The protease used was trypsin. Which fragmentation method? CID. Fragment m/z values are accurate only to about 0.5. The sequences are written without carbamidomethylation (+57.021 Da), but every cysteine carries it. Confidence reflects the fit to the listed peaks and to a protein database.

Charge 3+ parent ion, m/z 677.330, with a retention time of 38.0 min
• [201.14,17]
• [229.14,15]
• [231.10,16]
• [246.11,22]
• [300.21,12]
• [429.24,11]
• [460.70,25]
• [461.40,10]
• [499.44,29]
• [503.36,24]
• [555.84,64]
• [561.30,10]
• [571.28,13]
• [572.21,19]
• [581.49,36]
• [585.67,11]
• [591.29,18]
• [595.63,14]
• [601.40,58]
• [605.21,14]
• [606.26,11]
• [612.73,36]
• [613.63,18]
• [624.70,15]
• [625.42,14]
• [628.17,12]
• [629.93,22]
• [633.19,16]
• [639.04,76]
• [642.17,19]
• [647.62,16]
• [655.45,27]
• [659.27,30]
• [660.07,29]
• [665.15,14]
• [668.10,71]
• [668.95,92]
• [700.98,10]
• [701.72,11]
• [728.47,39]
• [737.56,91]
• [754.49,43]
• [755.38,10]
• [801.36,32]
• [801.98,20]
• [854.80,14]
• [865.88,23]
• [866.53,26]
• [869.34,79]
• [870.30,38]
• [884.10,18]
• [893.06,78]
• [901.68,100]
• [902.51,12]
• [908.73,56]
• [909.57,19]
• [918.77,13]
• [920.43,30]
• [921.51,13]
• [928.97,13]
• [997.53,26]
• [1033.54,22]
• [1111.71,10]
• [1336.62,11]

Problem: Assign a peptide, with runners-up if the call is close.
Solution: DLAEKHPEIKDYSEEAR
Confidence: 99%
Not ruled out: nothing close

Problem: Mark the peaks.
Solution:
246.11: y2
591.29: y5
754.49: y6
869.34: y7
997.53: y8
499.44: y8^2
555.84: y9^2
1336.62: y11
668.95: y11^2
737.56: y12^2
801.36: y13^2
865.88: y14^2
901.68: y15^2
601.40: y15^3
229.14: b2
300.21: b3
429.24: b4
920.43: b8
460.70: b8^2
1033.54: b9
581.49: b10^2
639.04: b11^2
893.06: b15^2
629.93: b11-H2O^2
884.10: b15-H2O^2
201.14: a2
755.38: y6 isotope
870.30: y7 isotope
921.51: b8 isotope